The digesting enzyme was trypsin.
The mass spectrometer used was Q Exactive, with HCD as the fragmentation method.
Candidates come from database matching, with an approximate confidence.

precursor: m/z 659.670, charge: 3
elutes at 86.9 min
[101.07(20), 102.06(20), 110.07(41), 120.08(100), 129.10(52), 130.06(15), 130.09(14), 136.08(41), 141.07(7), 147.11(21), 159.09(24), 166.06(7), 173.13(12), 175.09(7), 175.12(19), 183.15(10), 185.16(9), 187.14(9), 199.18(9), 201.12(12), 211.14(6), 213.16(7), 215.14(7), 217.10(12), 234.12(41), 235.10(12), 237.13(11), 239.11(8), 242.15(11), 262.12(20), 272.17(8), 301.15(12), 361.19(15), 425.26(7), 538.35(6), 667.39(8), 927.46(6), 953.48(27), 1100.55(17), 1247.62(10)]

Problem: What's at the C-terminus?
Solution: R, arginine.

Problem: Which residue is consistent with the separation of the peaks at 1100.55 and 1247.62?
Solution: Here the gap is 147.07, a match for phenylalanine (F) with its residue mass of 147.07.

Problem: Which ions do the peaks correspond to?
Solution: 175.12 (y1 +R), 425.26 (y3 +HL), 538.35 (y4 +L), 953.48 (y8), 1100.55 (y9 +F), 1247.62 (y10 +F), 262.12 (b2 +NF), 361.19 (b3 +V), 234.12 (a2), 185.16 (internal-VL-CO), 213.16 (internal-VL), 242.15 (internal-LQ), 101.07 (imm Q), 102.06 (imm E), 110.07 (imm H), 120.08 (imm F)

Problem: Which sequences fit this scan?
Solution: NFVLQQFFGNDELHLR
Chance of being right: 99%

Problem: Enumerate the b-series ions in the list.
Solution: b2 and b3.